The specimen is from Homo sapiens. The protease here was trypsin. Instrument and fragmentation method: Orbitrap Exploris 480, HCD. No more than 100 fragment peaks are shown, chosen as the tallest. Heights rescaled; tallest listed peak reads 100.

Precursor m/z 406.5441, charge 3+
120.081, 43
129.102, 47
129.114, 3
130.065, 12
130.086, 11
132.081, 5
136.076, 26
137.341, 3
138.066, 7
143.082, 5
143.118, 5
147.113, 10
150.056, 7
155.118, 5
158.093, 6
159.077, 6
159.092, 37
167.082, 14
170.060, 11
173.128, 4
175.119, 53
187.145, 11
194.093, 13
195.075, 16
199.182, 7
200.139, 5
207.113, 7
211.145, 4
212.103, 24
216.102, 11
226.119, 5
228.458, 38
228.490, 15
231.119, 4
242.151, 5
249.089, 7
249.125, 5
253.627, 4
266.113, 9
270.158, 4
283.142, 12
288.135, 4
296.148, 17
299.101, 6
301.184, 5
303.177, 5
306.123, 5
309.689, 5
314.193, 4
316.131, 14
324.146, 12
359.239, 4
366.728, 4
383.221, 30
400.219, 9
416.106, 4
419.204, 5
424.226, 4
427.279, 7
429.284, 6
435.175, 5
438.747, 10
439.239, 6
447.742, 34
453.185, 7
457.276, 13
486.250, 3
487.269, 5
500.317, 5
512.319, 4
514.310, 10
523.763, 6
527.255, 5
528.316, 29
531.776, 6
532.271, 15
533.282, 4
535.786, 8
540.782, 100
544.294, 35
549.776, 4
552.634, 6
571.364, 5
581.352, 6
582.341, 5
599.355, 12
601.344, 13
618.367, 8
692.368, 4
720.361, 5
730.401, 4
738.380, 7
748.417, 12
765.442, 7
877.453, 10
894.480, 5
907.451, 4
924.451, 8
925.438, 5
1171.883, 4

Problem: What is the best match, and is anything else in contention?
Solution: HWEFSSLRR, near certain

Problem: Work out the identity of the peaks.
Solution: 120.081 imm. F, 129.114 imm. R, 158.093 y1-NH3+, 159.092 imm. W, 175.119 y1+, 288.135 internal-WE-CO, 296.148 a2+, 309.689 y5++, 314.193 y2-NH3+, 316.131 internal-WE, 324.146 b2+, 383.221 y6++, 427.279 y3-NH3+, 435.175 b3-H2O+, 447.742 y7++, 453.185 b3+, 514.310 y4-NH3+, 531.776 y8-H2O++, 532.271 y8-NH3++, 540.782 y8++, 601.344 y5-NH3+, 618.367 y5+, 748.417 y6-NH3+, 765.442 y6+, 877.453 y7-NH3+, 894.480 y7+

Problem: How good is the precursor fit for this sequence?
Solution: theoretical_mz=406.5440; error=+0.3 ppm.